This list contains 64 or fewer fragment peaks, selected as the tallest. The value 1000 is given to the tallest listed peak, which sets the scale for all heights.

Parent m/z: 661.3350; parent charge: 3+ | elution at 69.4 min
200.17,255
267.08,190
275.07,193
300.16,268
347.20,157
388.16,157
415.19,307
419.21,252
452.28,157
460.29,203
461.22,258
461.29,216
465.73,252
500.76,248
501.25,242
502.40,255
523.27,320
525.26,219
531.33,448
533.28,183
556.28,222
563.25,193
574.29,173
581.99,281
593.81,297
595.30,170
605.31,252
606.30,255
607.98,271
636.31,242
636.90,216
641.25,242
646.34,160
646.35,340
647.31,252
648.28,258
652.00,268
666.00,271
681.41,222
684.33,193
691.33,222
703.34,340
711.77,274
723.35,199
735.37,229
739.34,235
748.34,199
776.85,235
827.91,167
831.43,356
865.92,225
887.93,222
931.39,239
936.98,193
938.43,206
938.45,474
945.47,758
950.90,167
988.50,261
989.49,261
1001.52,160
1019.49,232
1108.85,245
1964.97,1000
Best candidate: TKETTEFTVNGQDALATR
Match probability: 90%
Modifications: none; Order not shown by the fragments: T1-F7, G11-Q12, A16-R18
Peaks accounted for:
347.20 y3
460.29 y4
531.33 y5
646.35 y6
831.43 y8
945.47 y9
419.21 b7++
938.45 b8
461.22 b8-NH3++
1019.49 b9-H2O
300.16 int(DAL)

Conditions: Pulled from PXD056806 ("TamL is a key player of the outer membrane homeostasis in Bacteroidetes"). The sample material stems from Flavobacterium johnsoniae. Sample conditions: medium: CYE medium. The digestion used trypsin. Spectra were acquired on timsTOF Pro.